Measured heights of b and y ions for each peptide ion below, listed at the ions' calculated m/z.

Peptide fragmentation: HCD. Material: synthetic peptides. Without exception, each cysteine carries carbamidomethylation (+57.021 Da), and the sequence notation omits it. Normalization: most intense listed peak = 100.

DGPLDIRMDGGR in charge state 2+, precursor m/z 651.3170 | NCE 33
173.06 1 b2; 175.12 4 y1; 232.14 1 y2; 270.11 3 b3; 289.16 23 y3;
346.17 1 y6++; 383.19 1 b4; 402.71 44 y7++; 404.19 1 y4; 460.22 2 y8++;
498.22 1 b5; 535.23 2 y5; 565.29 2 y10++; 593.80 100 y11++; 611.30 1 b6;
767.40 1 b7; 804.41 1 y7; 898.45 6 b8; 919.44 1 y8; 1013.47 8 b9;
1127.52 1 b11

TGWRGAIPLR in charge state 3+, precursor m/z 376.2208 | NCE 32
159.08 8 b2; 175.12 64 y1; 193.13 18 y3++; 288.20 22 y2; 315.16 1 b6++;
385.26 100 y3; 391.75 5 y7++; 484.79 31 y8++; 498.34 7 y4; 501.26 5 b4;
513.30 86 y9++; 558.28 6 b5; 569.38 2 y5; 626.40 18 y6; 629.32 37 b6;
742.40 2 b7

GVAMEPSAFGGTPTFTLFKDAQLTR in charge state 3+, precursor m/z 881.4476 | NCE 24
157.10 3 b2; 175.12 1 y1; 228.13 14 b3; 276.17 1 y2; 359.17 6 b4;
389.25 1 y3; 488.22 18 b5; 517.31 1 y4; 585.27 1 b6; 588.35 2 y5;
672.30 1 b7; 703.37 1 y6; 743.34 3 b8; 769.42 3 y13++; 819.95 1 y14++;
831.47 1 y7; 848.46 3 y15++; 876.97 18 y16++; 890.41 2 b9; 950.50 15 y17++;
978.54 1 y8; 986.02 4 y18++; 1029.54 5 y19++; 1063.52 1 b21++; 1078.06 100 y20++;
1091.62 1 y9; 1127.55 1 b22++; 1142.58 11 y21++; 1192.67 1 y10; 1243.62 2 y23++;
1537.84 3 y13; 1752.93 1 y16

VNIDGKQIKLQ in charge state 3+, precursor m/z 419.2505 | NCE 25
147.08 16 y1; 214.12 22 b2; 260.16 11 y2; 314.18 1 b6++; 315.20 1 y5++;
327.20 2 b3; 379.25 1 y6++; 388.26 9 y3; 407.76 20 y7++; 442.23 1 b4;
465.27 31 y8++; 498.80 1 b9++; 501.34 8 y4; 521.82 62 y9++; 578.84 100 y10++;
629.40 9 y5; 814.51 5 y7; 929.54 11 y8

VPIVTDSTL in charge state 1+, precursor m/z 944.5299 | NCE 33
197.13 48 b2; 233.15 5 y2; 310.21 100 b3; 320.18 3 y3; 409.28 41 b4;
510.33 8 b5; 625.36 21 b6; 635.32 6 y6; 712.39 7 b7; 845.46 6 y8